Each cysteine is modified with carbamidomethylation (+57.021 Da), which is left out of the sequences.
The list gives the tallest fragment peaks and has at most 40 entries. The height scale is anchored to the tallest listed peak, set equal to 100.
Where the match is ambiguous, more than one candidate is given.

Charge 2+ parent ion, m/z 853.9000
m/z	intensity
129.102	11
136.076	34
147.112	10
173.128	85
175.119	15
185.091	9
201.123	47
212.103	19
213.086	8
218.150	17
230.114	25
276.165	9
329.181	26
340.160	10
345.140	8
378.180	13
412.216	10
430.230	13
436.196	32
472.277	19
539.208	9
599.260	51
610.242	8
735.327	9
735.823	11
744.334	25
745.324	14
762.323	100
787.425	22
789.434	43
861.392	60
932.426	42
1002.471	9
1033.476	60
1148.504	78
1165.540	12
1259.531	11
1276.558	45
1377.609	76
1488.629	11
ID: SLKTEDTAVYYCTR (high, 90%)
Modifications: only the fixed ones
Chemical formula: C73H115N19O26S
Calculated mass: 1705.7981 Da
Error: -7.4 ppm
Intensity explained: 58%
Backbone bonds with an ion: 10 of 13
Precursor neutral mass: 1705.785 Da
Order not shown by the fragments: S1-L2, K3-E5
Peak labels:
175.119,y1
276.165,y2
436.196,y3
599.260,y4
762.323,y5
861.392,y6
932.426,y7
1033.476,y8
1148.504,y9
201.123,b2
1259.531,y10-H2O
173.128,a2
472.277,int. LKTE
136.076,immonium Y

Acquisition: The specimen is from Homo sapiens. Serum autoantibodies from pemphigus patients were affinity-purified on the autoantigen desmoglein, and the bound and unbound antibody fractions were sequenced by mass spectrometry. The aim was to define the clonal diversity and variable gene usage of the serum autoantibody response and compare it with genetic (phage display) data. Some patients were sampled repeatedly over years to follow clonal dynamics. The sample: material: serum antibodies; clinical group: pemphigus; extract: desmoglein affinity column unbound fraction; method: LC-MS/MS, Q Exactive Plus. Fragmented using HCD.